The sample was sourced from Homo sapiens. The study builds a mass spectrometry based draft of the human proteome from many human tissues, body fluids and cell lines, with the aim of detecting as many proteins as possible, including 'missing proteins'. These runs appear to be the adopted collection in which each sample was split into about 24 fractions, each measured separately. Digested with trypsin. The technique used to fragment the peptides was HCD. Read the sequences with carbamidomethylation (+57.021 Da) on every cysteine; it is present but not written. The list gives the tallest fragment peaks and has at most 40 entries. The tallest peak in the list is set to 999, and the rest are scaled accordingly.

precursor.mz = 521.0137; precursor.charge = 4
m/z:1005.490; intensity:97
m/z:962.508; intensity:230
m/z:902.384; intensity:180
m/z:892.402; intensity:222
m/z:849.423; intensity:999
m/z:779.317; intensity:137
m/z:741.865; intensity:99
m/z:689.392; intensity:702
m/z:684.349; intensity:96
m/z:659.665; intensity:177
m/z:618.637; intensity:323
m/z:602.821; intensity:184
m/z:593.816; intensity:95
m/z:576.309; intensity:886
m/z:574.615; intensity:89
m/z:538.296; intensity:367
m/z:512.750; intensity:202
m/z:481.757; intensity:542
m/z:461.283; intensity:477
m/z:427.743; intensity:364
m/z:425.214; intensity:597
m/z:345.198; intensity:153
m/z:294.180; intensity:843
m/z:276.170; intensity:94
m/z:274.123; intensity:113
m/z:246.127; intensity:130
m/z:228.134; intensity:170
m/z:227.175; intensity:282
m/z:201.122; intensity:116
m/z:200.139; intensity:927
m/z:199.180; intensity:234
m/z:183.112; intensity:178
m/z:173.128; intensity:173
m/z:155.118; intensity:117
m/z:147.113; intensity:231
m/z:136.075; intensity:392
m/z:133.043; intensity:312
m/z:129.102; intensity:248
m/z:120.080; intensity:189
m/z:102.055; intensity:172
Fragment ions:
mz,ion
147.113,y1
461.283,y4
576.309,y5
689.392,y6
345.198,y6²⁺
849.423,y7
425.214,y7²⁺
962.508,y8
481.757,y8²⁺
538.296,y9²⁺
602.821,y10²⁺
684.349,y11²⁺
741.865,y12²⁺
618.637,y15³⁺
228.134,b2
129.102,y1-H2O
593.816,y10-H2O²⁺
200.139,a2
199.180,internal LL-CO
227.175,internal LL
246.127,internal LC-CO
274.123,internal LC
102.055,immonium E
133.043,immonium C(cam)
136.075,immonium Y
Candidate peptides: {"NLNEKDYELLCLDGTRK": "99%"}
Modified residues: only the fixed ones
Error: -0.1 ppm
Matched intensity: 74%
Backbone bonds with an ion: 11 of 16
Observed mass: 2080.026 Da